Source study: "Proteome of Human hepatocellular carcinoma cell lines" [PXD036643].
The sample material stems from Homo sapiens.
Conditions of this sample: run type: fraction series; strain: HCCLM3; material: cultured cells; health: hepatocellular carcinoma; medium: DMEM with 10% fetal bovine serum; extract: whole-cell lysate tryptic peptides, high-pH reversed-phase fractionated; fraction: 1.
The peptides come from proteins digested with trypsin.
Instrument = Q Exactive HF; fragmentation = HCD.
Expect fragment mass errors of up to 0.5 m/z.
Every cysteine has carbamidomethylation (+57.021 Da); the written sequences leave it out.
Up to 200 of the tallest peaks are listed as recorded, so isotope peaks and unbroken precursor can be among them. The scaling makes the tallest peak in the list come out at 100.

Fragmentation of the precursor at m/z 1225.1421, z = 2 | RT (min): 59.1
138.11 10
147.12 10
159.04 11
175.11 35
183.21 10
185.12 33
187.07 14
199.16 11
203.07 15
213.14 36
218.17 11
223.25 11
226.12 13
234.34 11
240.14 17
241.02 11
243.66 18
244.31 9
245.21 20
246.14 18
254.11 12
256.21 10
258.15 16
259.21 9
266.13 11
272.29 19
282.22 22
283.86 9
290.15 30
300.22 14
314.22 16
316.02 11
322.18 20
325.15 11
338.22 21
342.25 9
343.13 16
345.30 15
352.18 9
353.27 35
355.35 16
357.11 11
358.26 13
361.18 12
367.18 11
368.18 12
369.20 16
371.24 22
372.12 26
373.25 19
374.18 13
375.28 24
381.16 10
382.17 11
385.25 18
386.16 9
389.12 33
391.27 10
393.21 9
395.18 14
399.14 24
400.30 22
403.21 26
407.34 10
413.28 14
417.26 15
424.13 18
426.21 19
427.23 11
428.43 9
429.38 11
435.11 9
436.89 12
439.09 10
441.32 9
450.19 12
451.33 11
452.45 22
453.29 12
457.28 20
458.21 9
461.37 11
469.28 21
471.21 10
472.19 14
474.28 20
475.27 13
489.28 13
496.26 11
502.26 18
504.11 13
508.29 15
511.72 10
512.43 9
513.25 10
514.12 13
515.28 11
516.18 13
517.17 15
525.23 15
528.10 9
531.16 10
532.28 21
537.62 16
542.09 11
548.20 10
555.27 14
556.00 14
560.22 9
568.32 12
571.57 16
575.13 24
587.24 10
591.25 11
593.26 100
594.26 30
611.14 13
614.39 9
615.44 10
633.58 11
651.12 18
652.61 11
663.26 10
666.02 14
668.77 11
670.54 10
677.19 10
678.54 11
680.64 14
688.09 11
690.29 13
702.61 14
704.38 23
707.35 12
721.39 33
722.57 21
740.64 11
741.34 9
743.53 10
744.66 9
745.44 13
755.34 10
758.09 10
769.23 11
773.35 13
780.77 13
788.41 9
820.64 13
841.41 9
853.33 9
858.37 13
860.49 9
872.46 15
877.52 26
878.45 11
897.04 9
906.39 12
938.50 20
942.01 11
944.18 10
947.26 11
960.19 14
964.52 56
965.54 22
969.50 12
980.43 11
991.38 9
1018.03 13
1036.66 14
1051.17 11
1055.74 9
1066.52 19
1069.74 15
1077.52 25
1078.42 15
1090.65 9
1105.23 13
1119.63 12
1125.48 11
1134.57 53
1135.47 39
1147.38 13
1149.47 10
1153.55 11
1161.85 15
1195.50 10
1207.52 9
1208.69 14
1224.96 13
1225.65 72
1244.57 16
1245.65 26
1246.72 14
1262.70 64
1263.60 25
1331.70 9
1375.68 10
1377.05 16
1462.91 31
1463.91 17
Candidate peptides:
1. IVSAMLENESIQGLSGVKPTGYR, confident
PTMs: none
Theoretical neutral mass: 2448.2683 Da
Precursor mass error: +0.6 ppm
Intensity explained: 29%
Bonds covered: 19 of 22
From protein: Unconventional myosin-Vb (MYO5B, Q9ULV0)
Location: 1617-1639
Measured neutral mass: 2448.270 Da
Termini: one end was not made by the enzyme
Stretches of unproven order: I1-V2, E7-N8, G16-V17
Annotated peaks: 175.11: y1, 338.22: y2, 395.18: y3, 496.26: y4, 593.26: y5, 721.39: y6, 877.52: y8, 964.52: y9, 1077.52: y10, 1134.57: y11, 1262.70: y12, 1375.68: y13, 1462.91: y14, 213.14: b2, 300.22: b3, 371.24: b4, 502.26: b5, 615.44: b6, 858.37: b8, 704.38: y6-NH3, 860.49: y8-NH3, 282.22: b3-H2O, 353.27: b4-H2O, 841.41: b8-NH3, 969.50: b9-H2O, 185.12: a2, 272.29: a3, 474.28: a5, 594.26: y5 isotope, 878.45: y8 isotope, 965.54: y9 isotope, 1078.42: y10 isotope, 1135.47: y11 isotope, 1263.60: y12 isotope, 1463.91: y14 isotope